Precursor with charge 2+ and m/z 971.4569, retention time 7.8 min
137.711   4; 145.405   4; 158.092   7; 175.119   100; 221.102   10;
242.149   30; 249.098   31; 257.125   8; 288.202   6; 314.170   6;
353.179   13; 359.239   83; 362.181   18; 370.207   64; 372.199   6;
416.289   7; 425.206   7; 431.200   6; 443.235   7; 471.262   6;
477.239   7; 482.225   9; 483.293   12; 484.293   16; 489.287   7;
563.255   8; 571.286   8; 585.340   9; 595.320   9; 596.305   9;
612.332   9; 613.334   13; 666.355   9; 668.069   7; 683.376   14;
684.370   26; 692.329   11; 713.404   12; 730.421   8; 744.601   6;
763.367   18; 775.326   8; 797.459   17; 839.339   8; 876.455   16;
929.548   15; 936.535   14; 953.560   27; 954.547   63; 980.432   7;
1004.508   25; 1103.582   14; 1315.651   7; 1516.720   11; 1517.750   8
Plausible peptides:
  [Gln->pyro-Glu]-QHLSNM[Oxidation]EVQLASQSSQR: 99%
Mods: cyclisation to pyroglutamate on the N-terminus and oxidation on M6
Calculated mass: 1940.9010 Da
Cleavages seen: 10 of 16
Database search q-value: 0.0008
Observed mass: 1940.899 Da
Peaks accounted for: 175.119 -> y1, 477.239 -> y4, 692.329 -> y6, 763.367 -> y7, 876.455 -> y8, 1004.508 -> y9, 1103.582 -> y10, 249.098 -> b2, 362.181 -> b3, 563.255 -> b5, 839.339 -> b7, 158.092 -> y1-NH3, 372.199 -> y3-H2O, 1315.651 -> y12-CH4SO, 431.200 -> b4-H2O, 221.102 -> a2

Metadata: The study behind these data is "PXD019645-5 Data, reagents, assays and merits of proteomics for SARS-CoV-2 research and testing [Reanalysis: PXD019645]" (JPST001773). Proteolytic enzyme: trypsin. Measurements were performed with Orbitrap Fusion Lumos as the instrument.